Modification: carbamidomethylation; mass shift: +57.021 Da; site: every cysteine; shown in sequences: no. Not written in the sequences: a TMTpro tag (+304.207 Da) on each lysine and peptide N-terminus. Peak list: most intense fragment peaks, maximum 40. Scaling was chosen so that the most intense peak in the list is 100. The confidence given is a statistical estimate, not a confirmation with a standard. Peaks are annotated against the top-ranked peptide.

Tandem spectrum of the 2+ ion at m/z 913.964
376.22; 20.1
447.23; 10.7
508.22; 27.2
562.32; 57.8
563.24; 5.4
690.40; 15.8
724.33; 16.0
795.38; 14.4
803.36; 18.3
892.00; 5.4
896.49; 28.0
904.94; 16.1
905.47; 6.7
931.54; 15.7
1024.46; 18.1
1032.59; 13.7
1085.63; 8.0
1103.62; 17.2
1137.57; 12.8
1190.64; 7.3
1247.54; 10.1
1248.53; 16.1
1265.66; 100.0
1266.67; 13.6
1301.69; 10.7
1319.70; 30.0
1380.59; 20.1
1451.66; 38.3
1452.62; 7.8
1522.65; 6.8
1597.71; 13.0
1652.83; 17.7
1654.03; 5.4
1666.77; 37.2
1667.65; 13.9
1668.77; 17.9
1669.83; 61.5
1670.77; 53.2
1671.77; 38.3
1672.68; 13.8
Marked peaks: 376.22 [b(1)], 447.23 [b(2)], 508.22 [y(4)], 562.32 [b(3)], 563.24 [b(3) M+1], 690.40 [b(4)], 724.33 [y(6)], 795.38 [y(7)], 803.36 [b(5)], 896.49 [y(8)], 904.94 [prec-H2O++], 931.54 [b(6)], 1024.46 [y(9)], 1032.59 [b(7)], 1085.63 [b(8)-H2O], 1103.62 [b(8)], 1137.57 [y(10)], 1190.64 [b(9)], 1247.54 [y(11)-H2O], 1248.53 [y(11)-NH3], 1265.66 [y(11)], 1266.67 [y(11) M+1], 1301.69 [b(10)-H2O], 1319.70 [b(10)], 1380.59 [y(12)], 1451.66 [y(13)], 1452.62 [y(13) M+1], 1652.83 [b(13)], 1654.03 [b(13) M+1]
Best match: AADQLQTASEGFER
Estimated confidence: 99%
Modifications: only the fixed ones; Protein match: ATP-dependent helicase DinG (KY5_5930, A0A291QHB8); Measured neutral mass: 1825.913 Da

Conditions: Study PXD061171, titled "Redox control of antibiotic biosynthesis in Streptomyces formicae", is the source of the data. The sample was prepared from Streptomyces formicae. Recorded for this sample: material: whole-cell biomass; medium: SFM agar; time: 5 days growth. Proteolysis: trypsin. The instrument in this experiment was Orbitrap Eclipse; ions were fragmented by CID. Expect fragment mass errors of up to 0.5 m/z.